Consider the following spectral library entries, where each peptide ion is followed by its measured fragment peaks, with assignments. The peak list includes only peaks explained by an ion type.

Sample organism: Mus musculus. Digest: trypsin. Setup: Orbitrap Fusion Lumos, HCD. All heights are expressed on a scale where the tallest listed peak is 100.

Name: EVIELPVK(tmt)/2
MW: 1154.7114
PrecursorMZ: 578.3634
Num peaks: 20
169.1336 2 PV-CO internal
185.1648 2 VI-CO internal
197.1285 3 PV internal
201.1235 22 a2
211.1078 5 b2-H2O
213.1600 2 VI internal
215.1391 8 IE-CO internal
229.1184 21 b2
230.1702 12 cleaved tag
243.1339 23 IE internal
324.1920 7 b3-H2O
342.2026 9 b3
376.2760 38 y1
471.2451 4 b4
475.3444 14 y2
572.3971 100 y3
685.4809 15 y4
796.5128 2 y5-H2O
814.5231 8 y5
927.6066 2 y6
Posterior probability: 99%